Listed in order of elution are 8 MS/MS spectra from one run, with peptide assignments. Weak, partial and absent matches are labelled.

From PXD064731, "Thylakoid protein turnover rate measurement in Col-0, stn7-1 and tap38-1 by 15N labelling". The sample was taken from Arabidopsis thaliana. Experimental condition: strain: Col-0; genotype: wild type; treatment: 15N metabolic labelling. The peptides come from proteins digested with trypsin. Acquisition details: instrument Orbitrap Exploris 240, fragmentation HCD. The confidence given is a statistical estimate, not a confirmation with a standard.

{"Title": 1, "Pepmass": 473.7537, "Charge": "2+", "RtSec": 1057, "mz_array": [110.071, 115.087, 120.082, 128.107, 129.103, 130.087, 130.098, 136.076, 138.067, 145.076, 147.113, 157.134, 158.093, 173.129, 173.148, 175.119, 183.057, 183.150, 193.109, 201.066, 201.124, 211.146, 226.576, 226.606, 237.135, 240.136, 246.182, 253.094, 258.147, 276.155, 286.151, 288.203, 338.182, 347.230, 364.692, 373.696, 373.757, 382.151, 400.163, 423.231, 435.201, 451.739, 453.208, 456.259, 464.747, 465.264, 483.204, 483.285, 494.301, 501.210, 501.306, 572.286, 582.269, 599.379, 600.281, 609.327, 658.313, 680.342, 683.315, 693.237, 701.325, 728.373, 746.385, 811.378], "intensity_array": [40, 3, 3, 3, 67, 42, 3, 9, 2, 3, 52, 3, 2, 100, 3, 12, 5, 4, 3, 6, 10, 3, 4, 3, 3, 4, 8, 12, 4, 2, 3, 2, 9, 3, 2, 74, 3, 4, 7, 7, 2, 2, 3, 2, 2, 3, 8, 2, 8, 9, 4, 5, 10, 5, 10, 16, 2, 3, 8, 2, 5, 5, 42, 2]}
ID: TVHDFTVK (very strong, 99%)
Precursor error: +0.9 ppm; Matched intensity: 82%; Order not fixed by the main ion series: none
Assigned peaks:
ion	m/z
y1	147.113
y2	246.182
y3	347.230
y4	494.301
y5	609.327
y6	746.385
y6²⁺	373.696
y7²⁺	423.231
b2	201.124
b3	338.182
b4	453.208
b5	600.281
b6	701.325
y1-H2O	129.103
y1-NH3	130.087
y6-H2O	728.373
y6-H2O²⁺	364.692
b4-H2O	435.201
b5-H2O	582.269
b6-H2O	683.315
a2	173.129
a5	572.286
precursor-H2O²⁺	464.747
internal VH	237.135
internal HD	253.094
internal HDF	400.163
internal HDFT	501.210
imm H	110.071
imm F	120.082

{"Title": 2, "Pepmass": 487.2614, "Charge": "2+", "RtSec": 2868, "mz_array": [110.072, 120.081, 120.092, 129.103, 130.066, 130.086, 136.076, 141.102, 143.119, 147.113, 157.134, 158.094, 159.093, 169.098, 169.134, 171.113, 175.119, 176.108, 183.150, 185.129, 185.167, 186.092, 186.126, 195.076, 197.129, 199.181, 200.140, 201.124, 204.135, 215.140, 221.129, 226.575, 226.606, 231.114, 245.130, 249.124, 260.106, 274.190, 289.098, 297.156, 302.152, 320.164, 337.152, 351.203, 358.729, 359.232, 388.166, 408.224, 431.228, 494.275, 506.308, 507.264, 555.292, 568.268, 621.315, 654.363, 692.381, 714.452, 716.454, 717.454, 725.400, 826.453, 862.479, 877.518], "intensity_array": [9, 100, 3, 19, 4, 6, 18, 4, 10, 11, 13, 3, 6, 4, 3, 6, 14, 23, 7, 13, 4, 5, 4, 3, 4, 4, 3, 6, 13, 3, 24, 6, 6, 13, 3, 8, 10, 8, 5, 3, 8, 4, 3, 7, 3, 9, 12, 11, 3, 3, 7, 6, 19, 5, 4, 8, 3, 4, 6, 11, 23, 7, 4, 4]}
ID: FTAVFGFGK (very strong, 99%)
Precursor error: +1.4 ppm; Matched intensity: 51%; Order not fixed by the main ion series: none
Assigned peaks:
ion	m/z
y1	147.113
y2	204.135
y3	351.203
y4	408.224
y5	555.292
y6	654.363
y7	725.400
y8	826.453
b2	249.124
b3	320.164
y1-H2O	129.103
y1-NH3	130.086
y2-H2O	186.126
b2-H2O	231.114
b3-H2O	302.152
a2	221.129
internal AV-CO	143.119
internal AV	171.113
imm F	120.081

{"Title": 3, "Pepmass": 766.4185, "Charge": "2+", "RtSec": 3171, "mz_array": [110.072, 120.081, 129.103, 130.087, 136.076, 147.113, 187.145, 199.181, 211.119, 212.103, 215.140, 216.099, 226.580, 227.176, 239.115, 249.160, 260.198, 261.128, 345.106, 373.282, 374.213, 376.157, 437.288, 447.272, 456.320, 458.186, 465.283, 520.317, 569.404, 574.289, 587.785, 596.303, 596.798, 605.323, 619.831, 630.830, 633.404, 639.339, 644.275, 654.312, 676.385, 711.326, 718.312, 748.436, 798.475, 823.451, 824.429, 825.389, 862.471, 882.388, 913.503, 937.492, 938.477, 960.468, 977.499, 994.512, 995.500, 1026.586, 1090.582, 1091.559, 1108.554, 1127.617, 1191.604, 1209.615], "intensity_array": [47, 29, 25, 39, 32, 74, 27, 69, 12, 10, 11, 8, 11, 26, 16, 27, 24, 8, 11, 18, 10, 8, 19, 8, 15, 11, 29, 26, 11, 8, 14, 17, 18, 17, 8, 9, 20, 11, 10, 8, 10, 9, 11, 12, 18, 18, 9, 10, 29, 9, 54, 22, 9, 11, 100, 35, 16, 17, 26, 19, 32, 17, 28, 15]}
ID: YLQDYFSNILKK (weak, 60%)
Assigned peaks:
ion	m/z
y1	147.113
y9	1127.617
y1-H2O	129.103
y1-NH3	130.087
y10-NH3²⁺	619.831
a2	249.160
imm F	120.081
imm Y	136.076
Another precursor seems to contribute: IITHPNFNGNTLDNDIM(ox)LIK (3+, m/z 767.07): b2 227.176, y2 260.198, y3 373.282, b4 465.283, y4 520.317, y5 633.404, b7 823.451, y7 862.471, b8 937.492, y8 977.499, b9 994.512, y9 1090.582, b10 1108.554

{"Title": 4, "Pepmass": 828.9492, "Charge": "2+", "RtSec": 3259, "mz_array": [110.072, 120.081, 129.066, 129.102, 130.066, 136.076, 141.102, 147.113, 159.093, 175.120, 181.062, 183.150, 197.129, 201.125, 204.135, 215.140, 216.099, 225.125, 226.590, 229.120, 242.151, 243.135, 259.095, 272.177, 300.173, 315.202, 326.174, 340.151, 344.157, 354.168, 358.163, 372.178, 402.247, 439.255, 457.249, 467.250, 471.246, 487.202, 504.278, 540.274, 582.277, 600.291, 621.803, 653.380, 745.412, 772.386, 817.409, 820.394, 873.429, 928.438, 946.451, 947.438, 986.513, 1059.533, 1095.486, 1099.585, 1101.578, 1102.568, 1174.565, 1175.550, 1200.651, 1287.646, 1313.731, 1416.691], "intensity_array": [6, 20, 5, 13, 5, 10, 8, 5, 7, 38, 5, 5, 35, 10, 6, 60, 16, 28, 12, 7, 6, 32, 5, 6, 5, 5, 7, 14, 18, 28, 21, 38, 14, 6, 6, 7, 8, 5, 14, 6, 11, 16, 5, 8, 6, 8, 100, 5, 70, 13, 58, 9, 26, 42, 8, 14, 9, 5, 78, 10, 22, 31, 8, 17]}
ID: SQQLTLLPC(cam)VDGVAR (very strong, 99%)
Precursor error: +10.5 ppm; Matched intensity: 19%; Order not fixed by the main ion series: S1-Q2, T5-L6, P8-D11, G12-A14
Assigned peaks:
ion	m/z
y1	175.120
y4	402.247
y8	873.429
y9	986.513
y11	1200.651
y12	1313.731
b2	216.099
b3	344.157
b5-H2O	540.274
Another precursor seems to contribute: EIEIDIEPTDTIDR (2+, m/z 829.91): b2 243.135, b3 372.178, y4 504.278, b5 600.291, y7 817.409, y8 946.451, y9 1059.533, y10 1174.565, y11 1287.646, y12 1416.691

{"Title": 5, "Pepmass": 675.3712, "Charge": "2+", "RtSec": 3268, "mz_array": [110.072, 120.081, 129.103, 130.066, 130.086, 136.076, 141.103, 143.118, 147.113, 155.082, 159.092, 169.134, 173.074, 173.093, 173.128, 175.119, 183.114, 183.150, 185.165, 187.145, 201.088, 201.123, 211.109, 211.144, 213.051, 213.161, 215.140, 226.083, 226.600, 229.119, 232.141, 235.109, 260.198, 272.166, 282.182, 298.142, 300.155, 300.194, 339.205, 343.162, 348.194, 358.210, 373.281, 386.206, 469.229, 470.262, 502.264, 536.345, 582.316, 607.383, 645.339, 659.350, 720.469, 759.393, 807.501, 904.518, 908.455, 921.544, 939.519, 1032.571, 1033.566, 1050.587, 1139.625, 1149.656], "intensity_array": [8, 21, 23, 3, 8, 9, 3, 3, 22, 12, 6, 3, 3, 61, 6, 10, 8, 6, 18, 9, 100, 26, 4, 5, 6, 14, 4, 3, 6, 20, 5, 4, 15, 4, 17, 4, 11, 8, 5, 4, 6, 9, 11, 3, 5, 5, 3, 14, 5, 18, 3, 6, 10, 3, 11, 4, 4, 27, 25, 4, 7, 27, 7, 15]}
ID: AEVENSIAYLLK (very strong, 99%)
Precursor error: +3.0 ppm; Matched intensity: 65%; Protein's organism: Arabidopsis thaliana; Order not fixed by the main ion series: A1-E2
Assigned peaks:
ion	m/z
y1	147.113
y2	260.198
y3	373.281
y4	536.345
y5	607.383
y6	720.469
y7	807.501
y8	921.544
y9	1050.587
y10	1149.656
b2	201.088
b3	300.155
y1-H2O	129.103
y1-NH3	130.086
y8-NH3	904.518
y9-H2O	1032.571
y9-NH3	1033.566
a2	173.093
internal SI-CO	173.128
internal SI-H2O	183.114
internal SI	201.123
internal EV-H2O	211.109
internal EV	229.119
internal AY	235.109
internal VEN	343.162
internal IAY	348.194
internal NSIA	386.206
imm Y	136.076

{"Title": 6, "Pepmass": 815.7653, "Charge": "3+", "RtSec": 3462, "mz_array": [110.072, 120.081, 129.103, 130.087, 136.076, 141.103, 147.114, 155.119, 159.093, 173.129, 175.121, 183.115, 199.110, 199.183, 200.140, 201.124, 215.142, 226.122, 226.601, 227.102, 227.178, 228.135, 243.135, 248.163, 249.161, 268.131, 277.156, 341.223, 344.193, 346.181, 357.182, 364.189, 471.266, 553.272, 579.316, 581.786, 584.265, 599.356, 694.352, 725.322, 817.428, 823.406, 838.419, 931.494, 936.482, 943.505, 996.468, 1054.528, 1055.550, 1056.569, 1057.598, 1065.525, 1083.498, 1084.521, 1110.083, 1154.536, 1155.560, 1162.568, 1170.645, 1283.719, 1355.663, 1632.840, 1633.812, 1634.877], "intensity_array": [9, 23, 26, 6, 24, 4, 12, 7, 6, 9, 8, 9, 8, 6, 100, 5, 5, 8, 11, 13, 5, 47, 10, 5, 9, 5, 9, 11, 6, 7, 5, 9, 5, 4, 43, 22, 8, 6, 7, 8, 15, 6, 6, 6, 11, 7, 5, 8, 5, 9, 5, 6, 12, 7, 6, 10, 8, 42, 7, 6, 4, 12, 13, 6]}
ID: NIIETNKPPYIPELEDPSFTK (very strong, 99%)
Precursor error: +10.9 ppm; Matched intensity: 63%; Order not fixed by the main ion series: N1-I2, E4-K7, P8-Y10, P17-F19
Assigned peaks:
ion	m/z
y1	147.114
y2	248.163
y5	579.316
y6	694.352
y7	823.406
y8	936.482
y9	1065.525
y10	1162.568
y10²⁺	581.786
y14	1632.840
b2	228.135
b3	341.223
b10	1170.645
b11	1283.719
y1-H2O	129.103
y1-NH3	130.087
a2	200.140
internal II-CO	199.183
internal IE-CO	215.142
internal II	227.178
internal IE	243.135
internal YI-CO	249.161
internal YI	277.156
internal PPYI	471.266
internal PELED	584.265
imm F	120.081
imm Y	136.076

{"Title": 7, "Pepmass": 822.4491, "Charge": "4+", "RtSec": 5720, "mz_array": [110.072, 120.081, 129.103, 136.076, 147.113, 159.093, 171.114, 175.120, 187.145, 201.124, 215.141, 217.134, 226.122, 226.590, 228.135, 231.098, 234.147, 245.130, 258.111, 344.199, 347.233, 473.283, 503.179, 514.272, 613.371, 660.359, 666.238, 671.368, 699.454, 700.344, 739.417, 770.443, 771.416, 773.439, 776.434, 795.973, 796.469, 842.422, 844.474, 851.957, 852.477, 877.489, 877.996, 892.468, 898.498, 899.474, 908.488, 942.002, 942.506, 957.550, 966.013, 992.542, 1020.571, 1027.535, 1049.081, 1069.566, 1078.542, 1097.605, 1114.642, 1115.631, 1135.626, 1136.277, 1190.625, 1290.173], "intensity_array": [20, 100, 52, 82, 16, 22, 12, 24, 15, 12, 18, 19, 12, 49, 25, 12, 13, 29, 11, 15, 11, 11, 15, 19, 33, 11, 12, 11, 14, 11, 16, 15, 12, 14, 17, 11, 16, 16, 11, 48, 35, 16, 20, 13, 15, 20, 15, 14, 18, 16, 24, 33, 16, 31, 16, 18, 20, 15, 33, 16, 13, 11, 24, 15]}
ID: KIVDQSVQEYLTEFLELHPDILESIISK (strong, 90%)
Precursor error: +8.8 ppm; Matched intensity: 44%; Order not fixed by the main ion series: K1-S6, F14-H18, P19-I25
Assigned peaks:
ion	m/z
y1	147.113
y2	234.147
y3	347.233
y10	1114.642
y15²⁺	877.489
y16²⁺	942.002
y17²⁺	992.542
y18²⁺	1049.081
b6	671.368
b7	770.443
b8	898.498
b9	1027.535
b9²⁺	514.272
b10	1190.625
y1-H2O	129.103
y10-NH3	1097.605
b18-NH3²⁺	1078.542
imm H	110.072
imm F	120.081
imm Y	136.076
y15²⁺ 13C	877.996
y16²⁺ 13C	942.506

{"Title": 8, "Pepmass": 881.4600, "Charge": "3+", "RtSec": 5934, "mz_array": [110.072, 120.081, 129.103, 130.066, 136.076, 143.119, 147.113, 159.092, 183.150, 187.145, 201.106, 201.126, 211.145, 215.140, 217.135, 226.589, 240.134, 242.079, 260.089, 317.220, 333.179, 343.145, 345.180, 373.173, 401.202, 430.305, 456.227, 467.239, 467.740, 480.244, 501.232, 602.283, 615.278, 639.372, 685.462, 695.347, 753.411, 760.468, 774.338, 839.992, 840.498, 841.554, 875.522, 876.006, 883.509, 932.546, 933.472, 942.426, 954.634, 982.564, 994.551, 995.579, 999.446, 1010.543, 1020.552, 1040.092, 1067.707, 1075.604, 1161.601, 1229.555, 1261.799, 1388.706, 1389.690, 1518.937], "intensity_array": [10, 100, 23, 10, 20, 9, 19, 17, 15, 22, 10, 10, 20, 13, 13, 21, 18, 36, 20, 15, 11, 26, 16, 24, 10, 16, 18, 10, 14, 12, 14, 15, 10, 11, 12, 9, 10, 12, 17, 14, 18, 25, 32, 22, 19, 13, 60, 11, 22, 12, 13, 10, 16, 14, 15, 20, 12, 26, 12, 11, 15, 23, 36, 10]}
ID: GSLPLLSLDNPFPMNLPENLFGEK (strong, 90%)
Precursor error: +4.5 ppm; Matched intensity: 33%; Protein's organism: Arabidopsis thaliana; Order not fixed by the main ion series: G1-N10, P11-F12, P13-L16, P17-L20, G22-E23
Assigned peaks:
ion	m/z
y1	147.113
y3	333.179
y4	480.244
y8	933.472
y8²⁺	467.239
y12	1388.706
b10	1010.543
y1-H2O	129.103
y2-NH3²⁺	130.066
y6-H2O²⁺	345.180
b3-H2O	240.134
a10	982.564
internal PMN	343.145
internal NPFP	456.227
internal PLLSLD	639.372
imm F	120.081